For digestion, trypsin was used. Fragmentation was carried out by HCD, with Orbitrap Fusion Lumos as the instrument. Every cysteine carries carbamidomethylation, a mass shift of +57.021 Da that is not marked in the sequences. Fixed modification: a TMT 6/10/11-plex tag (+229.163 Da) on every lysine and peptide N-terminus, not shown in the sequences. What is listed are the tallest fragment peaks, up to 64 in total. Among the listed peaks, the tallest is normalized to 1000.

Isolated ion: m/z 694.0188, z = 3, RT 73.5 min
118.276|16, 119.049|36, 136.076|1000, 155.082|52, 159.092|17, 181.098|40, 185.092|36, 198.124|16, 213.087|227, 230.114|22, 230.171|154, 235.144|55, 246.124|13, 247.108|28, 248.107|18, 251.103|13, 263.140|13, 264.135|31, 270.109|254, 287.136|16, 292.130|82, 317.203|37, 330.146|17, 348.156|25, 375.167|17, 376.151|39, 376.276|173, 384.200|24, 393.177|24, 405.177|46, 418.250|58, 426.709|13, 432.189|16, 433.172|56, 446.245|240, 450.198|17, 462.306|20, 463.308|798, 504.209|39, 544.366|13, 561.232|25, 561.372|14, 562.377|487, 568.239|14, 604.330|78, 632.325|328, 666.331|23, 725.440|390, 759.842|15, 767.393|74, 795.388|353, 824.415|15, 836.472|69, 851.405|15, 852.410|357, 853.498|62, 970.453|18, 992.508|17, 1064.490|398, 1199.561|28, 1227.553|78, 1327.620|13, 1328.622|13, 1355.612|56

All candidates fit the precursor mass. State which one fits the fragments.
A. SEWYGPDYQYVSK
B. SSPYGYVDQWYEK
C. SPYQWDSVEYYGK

Pick A, SEWYGPDYQYVSK.

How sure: 0.99
Interpreted peaks:
  136.076 immonium Y
  155.082 internal GP
  159.092 immonium W
  185.092 internal PD-CO
  213.087 internal PD
  230.171 whole tag
  235.144 internal YV-CO
  263.140 internal YV
  264.135 internal YQ-CO
  270.109 internal GPD
  292.130 internal YQ
  317.203 b1
  376.151 internal PDY
  376.276 y1
  418.250 a2
  433.172 internal YGPD
  446.245 b2
  463.308 y2
  504.209 internal PDYQ
  544.366 y3-H2O
  562.377 y3
  604.330 a3
  632.325 b3
  725.440 y4
  767.393 a4
  795.388 b4
  824.415 a5
  836.472 y5-NH3
  852.410 b5
  853.498 y5
  1064.490 b7
  1199.561 a8
  1227.553 b8
  1327.620 a9
  1328.622 a9 13C
  1355.612 b9